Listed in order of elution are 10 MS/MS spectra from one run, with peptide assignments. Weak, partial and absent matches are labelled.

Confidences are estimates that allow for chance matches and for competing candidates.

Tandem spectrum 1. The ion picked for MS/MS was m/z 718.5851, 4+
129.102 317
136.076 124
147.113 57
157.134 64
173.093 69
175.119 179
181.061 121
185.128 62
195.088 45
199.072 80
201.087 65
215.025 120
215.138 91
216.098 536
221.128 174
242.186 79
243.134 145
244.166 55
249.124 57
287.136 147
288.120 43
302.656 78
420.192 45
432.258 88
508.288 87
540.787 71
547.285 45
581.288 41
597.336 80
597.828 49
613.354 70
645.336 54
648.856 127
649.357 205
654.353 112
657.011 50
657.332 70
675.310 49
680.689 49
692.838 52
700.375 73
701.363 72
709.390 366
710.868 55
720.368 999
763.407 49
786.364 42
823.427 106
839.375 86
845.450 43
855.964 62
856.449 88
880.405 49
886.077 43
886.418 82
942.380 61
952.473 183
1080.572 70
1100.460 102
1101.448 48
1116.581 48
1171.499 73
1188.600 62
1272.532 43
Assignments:
ion	m/z
b(2)	216.098
y(1)	175.119
b(3)	287.136
Imm-Y	136.076
y(9)	1100.460
y(6)	839.375
y(24)(3+) iso1	886.418
b(2)-NH3	199.072
y(10)	1171.499
y(7)	942.380
y(6)(2+)	420.192
int ETG	288.120
y(11)	1272.532
y(24)(3+)	886.077
y(4)	581.288
Best match: SQAETGEIKGHYLNATAGTCEEM(+15.99)MKR - 0.50; SQAETGEIKGHYLNATAGTCEEMM(+15.99)KR - 0.40
Same sequence; the site is what is uncertain.

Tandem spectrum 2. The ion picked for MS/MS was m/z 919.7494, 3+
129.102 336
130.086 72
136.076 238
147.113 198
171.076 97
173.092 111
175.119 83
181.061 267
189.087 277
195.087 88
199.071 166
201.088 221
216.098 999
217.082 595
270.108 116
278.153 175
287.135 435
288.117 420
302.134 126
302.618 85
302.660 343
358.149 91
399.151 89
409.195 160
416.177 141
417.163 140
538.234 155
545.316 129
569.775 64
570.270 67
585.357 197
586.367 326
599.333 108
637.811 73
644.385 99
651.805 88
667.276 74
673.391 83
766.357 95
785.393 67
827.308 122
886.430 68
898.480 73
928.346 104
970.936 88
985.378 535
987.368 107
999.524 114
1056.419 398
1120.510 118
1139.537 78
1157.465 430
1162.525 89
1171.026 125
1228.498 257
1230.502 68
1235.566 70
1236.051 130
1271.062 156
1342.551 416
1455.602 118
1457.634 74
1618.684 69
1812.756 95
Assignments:
ion	m/z
b(2)	217.082
y(8)	985.378
int NAT	287.135
y(10)	1157.465
b(3)	288.117
y(12)	1342.551
y(9)	1056.419
y(1)-H2O	129.102
a(2)	189.087
y(11)	1228.498
Imm-Y	136.076
int Q(+0.98)A	201.088
y(1)	147.113
y(2)	278.153
b(2)-H2O	199.071
y(3)	409.195
y(23)(2+)	1271.062
y(4)	538.234
b(4)	417.163
int AET	302.134
y(21)(2+)	1171.026
y(6)	827.308
y(13)	1455.602
y(20)(2+)	1120.510
b(3)-H2O	270.108
int AT	173.092
y(7)	928.346
y(16)	1812.756
int GHY	358.149
b(4)-H2O	399.151
y(21)-NH3(2+)	1162.525
int GH	195.087
b(12)(2+)	651.805
y(17)(2+)	970.936
b(11)	1139.537
y(5)	667.276
y(1)-NH3	130.086
y(22)(2+)	1235.566
y(14)	1618.684
b(11)(2+)	570.270
Best match: SQ(+0.98)AETGEIKGHYLNATAGTC(+57.02)EEMMK - 0.50; SQAETGEIKGHYLNATAGTC(+57.02)EEMMK picked at isotope +1 - 0.45
Either deamidation, or the instrument picked a heavier isotope.

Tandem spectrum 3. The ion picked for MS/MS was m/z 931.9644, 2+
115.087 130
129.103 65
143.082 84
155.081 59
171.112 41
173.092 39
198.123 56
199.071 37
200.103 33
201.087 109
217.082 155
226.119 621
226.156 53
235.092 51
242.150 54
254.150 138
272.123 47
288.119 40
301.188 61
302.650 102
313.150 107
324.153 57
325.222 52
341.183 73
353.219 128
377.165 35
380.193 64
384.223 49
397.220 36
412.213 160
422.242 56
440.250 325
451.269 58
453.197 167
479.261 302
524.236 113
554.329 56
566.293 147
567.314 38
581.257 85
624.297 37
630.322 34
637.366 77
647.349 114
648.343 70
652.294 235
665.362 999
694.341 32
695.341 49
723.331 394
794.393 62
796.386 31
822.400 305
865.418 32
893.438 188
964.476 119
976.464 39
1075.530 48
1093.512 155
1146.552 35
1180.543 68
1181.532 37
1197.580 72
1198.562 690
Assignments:
ion	m/z
b(7)	665.362
y(13)	1198.562
int PQPGV	479.261
int PPEE	453.197
b(4)	412.213
y(2)-H2O	217.082
b(6)	566.293
int PGV	254.150
b(7)-H2O	647.349
int PPEEA	524.236
int SPQ	313.150
int PPEEAG	581.257
a(7)	637.366
b(7)-NH3	648.343
y(13)-H2O	1180.543
int PQPG	380.193
int PPE	324.153
int AAV	242.150
y(2)	235.092
a(4)	384.223
int AAE	272.123
y(3)-H2O	288.119
y(4)	377.165
int AGA	200.103
Best match: VSPQPGVPPEEAGAAVAAES - 0.90
Precursor error: +4.5 ppm
Share of listed intensity explained: 48%

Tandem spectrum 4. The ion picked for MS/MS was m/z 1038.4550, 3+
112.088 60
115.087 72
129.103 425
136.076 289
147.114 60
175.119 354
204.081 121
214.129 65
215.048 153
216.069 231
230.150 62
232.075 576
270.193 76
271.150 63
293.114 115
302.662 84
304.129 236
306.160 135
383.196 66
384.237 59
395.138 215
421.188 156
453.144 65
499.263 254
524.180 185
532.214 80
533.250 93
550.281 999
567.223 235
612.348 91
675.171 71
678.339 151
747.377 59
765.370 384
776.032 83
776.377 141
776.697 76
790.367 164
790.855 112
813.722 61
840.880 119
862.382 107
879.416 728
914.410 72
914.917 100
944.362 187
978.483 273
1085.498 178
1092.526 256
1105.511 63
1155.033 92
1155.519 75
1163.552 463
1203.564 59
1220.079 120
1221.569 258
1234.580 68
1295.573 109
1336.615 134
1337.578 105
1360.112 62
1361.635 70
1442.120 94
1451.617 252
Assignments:
ion	m/z
y(4)	550.281
y(7)	879.416
b(2)	232.075
y(20)(2+)	1163.552
y(6)	765.370
y(1)	175.119
Imm-Y	136.076
y(8)	978.483
y(10)	1221.569
y(9)	1092.526
y(12)	1451.617
b(3)	395.138
b(7)	944.362
b(4)	524.180
y(19)(2+)	1085.498
y(13)(2+)	790.367
int C(+47.98)LR	421.188
y(5)	678.339
y(2)	306.160
a(2)	204.081
y(21)(2+)	1220.079
y(14)(2+)	840.880
int YE	293.114
y(22)(2+)	1295.573
y(7)-NH3	862.382
y(15)(2+) iso1	914.917
y(4)-NH3	533.250
y(20)-NH3(2+)	1155.033
int LR	270.193
y(15)(2+)	914.410
b(5)	675.171
int RG	214.129
int C(+57.02)YE	453.144
int RGG	271.150
y(23)(2+)	1360.112
int TK	230.150
Imm-R-NH3	112.088
int LRGG	384.237
y(10)-H2O	1203.564
Best match: AC(+57.02)YEC(+47.98)LRGGLDFTKDDENVNSQPFMR - 0.90
Precursor error: +3.4 ppm
Share of listed intensity explained: 72%

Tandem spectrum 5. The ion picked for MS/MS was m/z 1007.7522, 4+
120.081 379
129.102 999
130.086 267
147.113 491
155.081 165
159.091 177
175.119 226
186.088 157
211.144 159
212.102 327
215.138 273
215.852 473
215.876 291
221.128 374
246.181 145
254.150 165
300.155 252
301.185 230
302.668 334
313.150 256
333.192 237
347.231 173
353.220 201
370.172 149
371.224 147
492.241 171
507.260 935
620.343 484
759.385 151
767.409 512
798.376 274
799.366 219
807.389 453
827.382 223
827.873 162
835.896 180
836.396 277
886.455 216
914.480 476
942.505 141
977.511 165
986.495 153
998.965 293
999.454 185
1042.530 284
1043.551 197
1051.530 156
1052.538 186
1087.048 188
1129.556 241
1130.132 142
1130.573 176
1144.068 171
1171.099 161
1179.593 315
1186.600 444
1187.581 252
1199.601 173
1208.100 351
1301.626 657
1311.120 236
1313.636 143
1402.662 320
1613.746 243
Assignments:
ion	m/z
y(1)-H2O	129.102
y(4)	507.260
y(11)	1301.626
y(6)	767.409
y(1)	147.113
y(5)	620.343
y(7)	914.480
y(14)(2+)	807.389
y(10)	1186.600
Imm-F	120.081
a(2)	221.128
b(23)(2+)	1208.100
int PN	212.102
y(12)	1402.662
b(22)(2+)	1179.593
y(8)	1042.530
y(15)(2+) iso1	836.396
y(14)-H2O(2+)	798.376
y(1)-NH3	130.086
int PNT	313.150
y(14)	1613.746
y(9)	1129.556
y(15)-NH3(2+)	827.382
b(20)(2+)	1087.048
y(15)(2+)	835.896
b(23)-NH3(2+)	1199.601
y(3)	347.231
b(21)(2+)	1144.068
b(4)	492.241
int GP	155.081
b(18)-NH3(2+)	977.511
int PGV	254.150
b(22)-NH3(2+)	1171.099
int AN	186.088
b(19)(2+)	1051.530
b(13)(2+)	759.385
int GPNT	370.172
y(2)	246.181
b(25)(2+)	1313.636
b(17)(2+)	942.505
Best match: TFKDENFKLVHTGPGVLSMANAGPNTN(+0.98)GSQFFIC(+57.02)TVK - 0.90
Precursor error: +4.7 ppm
Share of listed intensity explained: 69%

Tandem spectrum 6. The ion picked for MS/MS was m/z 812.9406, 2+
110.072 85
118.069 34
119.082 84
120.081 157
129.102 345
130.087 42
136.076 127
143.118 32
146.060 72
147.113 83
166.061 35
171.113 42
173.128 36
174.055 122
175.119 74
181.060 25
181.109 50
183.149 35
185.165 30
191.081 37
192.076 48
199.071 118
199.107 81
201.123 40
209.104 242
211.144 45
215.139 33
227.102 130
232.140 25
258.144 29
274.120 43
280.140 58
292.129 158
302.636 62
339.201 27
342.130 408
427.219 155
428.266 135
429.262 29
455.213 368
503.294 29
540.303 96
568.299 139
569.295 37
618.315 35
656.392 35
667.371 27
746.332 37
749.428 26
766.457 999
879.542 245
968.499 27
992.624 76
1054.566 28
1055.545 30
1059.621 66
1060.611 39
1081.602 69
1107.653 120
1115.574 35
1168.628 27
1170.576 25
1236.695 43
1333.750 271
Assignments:
ion	m/z
y(7)	766.457
int PED	342.130
int PEDI	455.213
y(12)	1333.750
y(8)	879.542
b(2)	292.129
int PEDII	568.299
y(4)	428.266
y(10)	1107.653
y(9)	992.624
y(1)	175.119
b(2)-H2O	274.120
y(11)	1236.695
b(6)	746.332
int PLQ	339.201
y(12)(2+)	667.371
y(7)-NH3	749.428
y(2)	232.140
Best match: TW(+3.99)PEDIIPLQPVGR - 0.85
Precursor error: +2.8 ppm
Share of listed intensity explained: 51%

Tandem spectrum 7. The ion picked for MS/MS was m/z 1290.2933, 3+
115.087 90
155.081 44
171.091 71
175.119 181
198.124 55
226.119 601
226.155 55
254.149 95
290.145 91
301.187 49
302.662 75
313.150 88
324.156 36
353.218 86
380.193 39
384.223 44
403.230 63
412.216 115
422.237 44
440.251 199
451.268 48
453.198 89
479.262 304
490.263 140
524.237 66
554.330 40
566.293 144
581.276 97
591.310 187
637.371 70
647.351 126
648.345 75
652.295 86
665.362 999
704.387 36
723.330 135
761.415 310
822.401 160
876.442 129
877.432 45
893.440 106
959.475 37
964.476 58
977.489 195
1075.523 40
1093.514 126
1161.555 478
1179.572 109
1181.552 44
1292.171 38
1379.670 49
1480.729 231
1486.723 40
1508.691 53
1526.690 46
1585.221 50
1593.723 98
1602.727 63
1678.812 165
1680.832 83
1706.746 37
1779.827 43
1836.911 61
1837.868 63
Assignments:
ion	m/z
b(7)	665.362
int PQ	226.119
y(7)	761.415
int PQPGV	479.262
y(9)	977.489
y(5)	591.310
y(1)	175.119
y(14)	1678.812
b(6)	566.293
y(4)	490.263
y(8)	876.442
b(7)-H2O	647.351
b(4)	412.216
int PGV	254.149
y(2)	290.145
int PPEE	453.198
int SPQ	313.150
a(7)	637.371
int PPEEA	524.237
y(3)	403.230
int PQ-CO	198.124
int PG	155.081
a(4)	384.223
int PQPG	380.193
y(9)-H2O	959.475
int PPE	324.156
y(6)	704.387
Best match: VSPQPGVPPEEAGAAVAAESSTGTWTT(+27.99)VWTDGLTSLDR - 0.20; VSPQPGVPPEEAGAAVAAESSTGTWT(+27.99)TVWTDGLTSLDR - 0.15
Same sequence; the site is what is uncertain.

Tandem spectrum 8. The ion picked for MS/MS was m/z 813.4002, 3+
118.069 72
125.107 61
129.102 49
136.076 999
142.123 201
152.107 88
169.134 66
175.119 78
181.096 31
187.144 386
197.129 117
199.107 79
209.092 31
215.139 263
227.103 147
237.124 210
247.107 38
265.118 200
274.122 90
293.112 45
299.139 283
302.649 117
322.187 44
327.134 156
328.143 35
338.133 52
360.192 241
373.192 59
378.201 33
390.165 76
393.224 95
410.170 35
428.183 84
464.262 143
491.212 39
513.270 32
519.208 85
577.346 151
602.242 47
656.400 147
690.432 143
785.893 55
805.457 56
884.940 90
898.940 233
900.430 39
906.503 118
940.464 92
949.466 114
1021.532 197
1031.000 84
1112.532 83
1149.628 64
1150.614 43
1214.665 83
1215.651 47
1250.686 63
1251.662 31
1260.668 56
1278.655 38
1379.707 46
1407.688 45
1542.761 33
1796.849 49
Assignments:
ion	m/z
Imm-Y	136.076
a(2)	187.144
int YY-CO	299.139
b(2)	215.139
b(3)-H2O	360.192
y(15)(2+)	898.940
int TY-CO	237.124
int TY	265.118
y(9)	1021.532
int YY	327.134
y(5)	577.346
int PE	227.103
y(6)	690.432
y(4)	464.262
y(8)	906.503
b(2)-H2O	197.129
y(16)(2+)	949.466
y(3)	393.224
y(16)-H2O(2+)	940.464
int PEYE	519.208
int TYY	428.183
y(17)(2+)	1031.000
y(18)(2+)	1112.532
int TP	199.107
y(1)	175.119
int PEY	390.165
y(10)	1149.628
y(11)-H2O	1260.668
y(7)	805.457
y(13)(2+)	785.893
y(15)	1796.849
int EY	293.112
y(2)	322.187
int YTPE	491.212
int TY-H2O	247.107
y(11)	1278.655
int TYY-H2O	410.170
b(3)	378.201
int TP-H2O	181.096
int PE-H2O	209.092
Best match: LTYYTPEYET(+27.99)KDTDILAAFR - 0.60; LTYYT(+27.99)PEYETKDTDILAAFR - 0.10
Same sequence; the site is what is uncertain.

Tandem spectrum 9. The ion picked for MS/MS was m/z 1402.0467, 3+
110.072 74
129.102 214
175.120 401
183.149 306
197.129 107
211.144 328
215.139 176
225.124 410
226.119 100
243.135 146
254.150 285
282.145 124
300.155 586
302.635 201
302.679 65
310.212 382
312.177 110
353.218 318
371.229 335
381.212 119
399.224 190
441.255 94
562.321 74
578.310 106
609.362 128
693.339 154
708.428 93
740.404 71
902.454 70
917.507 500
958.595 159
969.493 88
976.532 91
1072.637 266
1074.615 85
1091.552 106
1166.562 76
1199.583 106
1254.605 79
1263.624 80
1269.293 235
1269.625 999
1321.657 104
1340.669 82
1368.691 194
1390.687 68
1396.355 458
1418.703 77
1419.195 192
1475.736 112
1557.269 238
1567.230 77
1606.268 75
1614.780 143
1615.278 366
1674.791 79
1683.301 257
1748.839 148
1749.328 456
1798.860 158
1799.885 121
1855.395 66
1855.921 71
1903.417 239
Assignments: none made
Best match: no reliable match

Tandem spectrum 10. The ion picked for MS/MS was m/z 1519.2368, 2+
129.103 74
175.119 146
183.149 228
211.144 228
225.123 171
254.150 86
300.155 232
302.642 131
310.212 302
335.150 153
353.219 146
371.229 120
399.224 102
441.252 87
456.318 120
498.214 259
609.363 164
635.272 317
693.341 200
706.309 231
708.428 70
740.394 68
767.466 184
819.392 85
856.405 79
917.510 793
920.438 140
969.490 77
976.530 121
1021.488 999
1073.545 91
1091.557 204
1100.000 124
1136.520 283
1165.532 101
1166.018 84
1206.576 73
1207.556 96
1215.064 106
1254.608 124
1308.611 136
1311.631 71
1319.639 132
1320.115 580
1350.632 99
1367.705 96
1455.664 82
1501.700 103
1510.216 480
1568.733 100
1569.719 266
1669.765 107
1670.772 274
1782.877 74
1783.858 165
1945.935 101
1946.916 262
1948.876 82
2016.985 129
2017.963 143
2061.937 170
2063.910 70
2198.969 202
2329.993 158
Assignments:
ion	m/z
y(8)	1021.488
y(23)(2+)	1320.115
p-H2O(2+)	1510.216
y(4)	635.272
int VPI	310.212
y(9)	1136.520
y(15)	1670.772
y(14)	1569.719
y(17)	1946.916
y(3)	498.214
b(3)	300.155
y(5)	706.309
int PI	211.144
int PI-CO	183.149
b(10)	1091.557
y(19)	2198.969
int PIVMHD	693.341
b(2)-H2O	225.123
y(18)	2061.937
y(16)	1783.858
b(6)	609.363
y(2)	335.150
y(1)	175.119
y(7)	920.438
y(11)	1308.611
b(19)	2016.985
b(11)	1254.608
y(19)(2+)	1100.000
b(9)	976.530
a(4)	371.229
y(21)(2+)	1215.064
b(4)	399.224
y(20)(2+)	1165.532
y(10)	1207.556
b(12)	1367.705
b(10)-H2O	1073.545
int PIVM	441.252
int GVP	254.150
y(6)	819.392
y(12)	1455.664
y(23)-NH3(2+)	1311.631
b(7)	708.428
Best match: ELGVPIVMHDYLTGGFTAN(+0.98)TTLAHYC(+57.02)R - 0.99
Precursor error: +3.8 ppm
Share of listed intensity explained: 74%

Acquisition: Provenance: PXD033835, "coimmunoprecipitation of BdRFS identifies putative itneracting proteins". Source species: Brachypodium distachyon. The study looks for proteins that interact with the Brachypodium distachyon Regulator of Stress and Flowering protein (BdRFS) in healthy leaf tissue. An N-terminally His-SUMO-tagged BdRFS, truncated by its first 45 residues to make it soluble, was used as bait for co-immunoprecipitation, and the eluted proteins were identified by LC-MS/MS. Sample details: material: leaf; health: healthy; extract: co-immunoprecipitation eluate, in-gel trypsin digest. The proteins were cleaved with trypsin. How were the spectra acquired? On Q Exactive HF, using HCD.